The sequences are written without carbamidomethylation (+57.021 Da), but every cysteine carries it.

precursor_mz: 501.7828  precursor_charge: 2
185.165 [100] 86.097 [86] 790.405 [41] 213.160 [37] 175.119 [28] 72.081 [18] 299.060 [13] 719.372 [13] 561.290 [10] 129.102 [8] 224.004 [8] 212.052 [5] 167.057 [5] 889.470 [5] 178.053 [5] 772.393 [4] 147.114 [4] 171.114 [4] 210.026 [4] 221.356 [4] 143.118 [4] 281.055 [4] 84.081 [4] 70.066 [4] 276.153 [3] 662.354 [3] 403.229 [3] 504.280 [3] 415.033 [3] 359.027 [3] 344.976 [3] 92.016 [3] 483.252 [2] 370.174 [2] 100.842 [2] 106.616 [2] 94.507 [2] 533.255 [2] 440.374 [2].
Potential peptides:
#1 IVAGTGTIDR 0.99
Modifications: none; Molecular formula: C42H75N13O15; Calculated mass: 1001.5506 Da; Precursor mass error: +0.5 ppm; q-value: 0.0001; Protein: endopeptidase La (SP_1967, A0A0H2URQ4); Location: 256-265; Protein's organism: Streptococcus pneumoniae; Residues the ladder does not order: I8-D9
Labelled peaks: 175.119 = y1 +R, 403.229 = y3 +ID, 504.280 = y4 +T, 561.290 = y5 +G, 662.354 = y6 +T, 719.372 = y7 +G, 790.405 = y8 +A, 889.470 = y9 +V, 213.160 = b2 +IV, 772.393 = y8-18, 185.165 = a2, 143.118 = VA-28 internal, 171.114 = VA internal, 72.081 = imm V, 86.097 = imm L/I

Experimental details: The sample is from Streptococcus pneumoniae TIGR4. Experimental condition: strain: TIGR4; material: purified 70S ribosome; extract: in-gel trypsin digest, three gel slices. Proteolytic enzyme: trypsin. Instrument = Q Exactive HF.